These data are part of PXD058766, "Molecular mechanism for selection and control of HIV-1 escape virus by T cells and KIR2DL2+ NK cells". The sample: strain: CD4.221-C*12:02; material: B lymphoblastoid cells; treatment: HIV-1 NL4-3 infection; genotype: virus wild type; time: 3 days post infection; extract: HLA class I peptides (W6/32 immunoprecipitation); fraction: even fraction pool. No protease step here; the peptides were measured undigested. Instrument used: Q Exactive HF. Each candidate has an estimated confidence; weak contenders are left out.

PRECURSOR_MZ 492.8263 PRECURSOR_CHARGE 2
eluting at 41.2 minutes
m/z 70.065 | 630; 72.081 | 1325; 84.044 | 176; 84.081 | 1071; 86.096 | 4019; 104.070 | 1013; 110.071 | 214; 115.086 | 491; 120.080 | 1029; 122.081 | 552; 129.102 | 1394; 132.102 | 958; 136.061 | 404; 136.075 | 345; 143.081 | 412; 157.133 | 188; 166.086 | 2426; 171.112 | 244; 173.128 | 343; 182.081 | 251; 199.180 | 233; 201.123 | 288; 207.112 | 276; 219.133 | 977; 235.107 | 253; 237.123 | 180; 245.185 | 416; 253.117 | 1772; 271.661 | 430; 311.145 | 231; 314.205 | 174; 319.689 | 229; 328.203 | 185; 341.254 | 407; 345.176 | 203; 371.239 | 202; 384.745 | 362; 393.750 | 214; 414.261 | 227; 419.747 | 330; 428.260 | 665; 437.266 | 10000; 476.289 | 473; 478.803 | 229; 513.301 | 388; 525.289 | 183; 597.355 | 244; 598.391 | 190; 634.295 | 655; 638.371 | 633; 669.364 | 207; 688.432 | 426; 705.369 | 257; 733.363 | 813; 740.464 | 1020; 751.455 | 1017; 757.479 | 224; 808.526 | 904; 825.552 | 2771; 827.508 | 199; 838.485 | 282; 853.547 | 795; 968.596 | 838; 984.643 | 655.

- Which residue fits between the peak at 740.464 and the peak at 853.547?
  Peak-to-peak difference 113.083; matches leucine or isoleucine (L/I), residue mass 113.084.

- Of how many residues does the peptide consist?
  It contains 9 residues.

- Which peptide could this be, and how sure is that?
  KVIKEAAIL
Confidence in the match: 95%

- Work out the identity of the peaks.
  72.081 is imm V; 84.044 is imm E-H2O; 84.081 is imm K-NH3; 86.096 is imm L/I; 132.102 is y1; 245.185 is y2; 341.254 is b3; 598.391 is b5; 740.464 is b7; 757.479 is y7; 825.552 is a8; 853.547 is b8; 984.643 is parent

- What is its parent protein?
  Protein Niban 1 (NIBAN1, Q9BZQ8, Homo sapiens), residues 555 to 563.

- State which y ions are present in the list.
  y1, y2 and y7.

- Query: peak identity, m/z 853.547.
  The identity of the m/z 853.547 peak is b8: the first 8 residues (KVIKEAAI), charge 1+.

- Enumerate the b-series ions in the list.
  b3, b5, b7 and b8.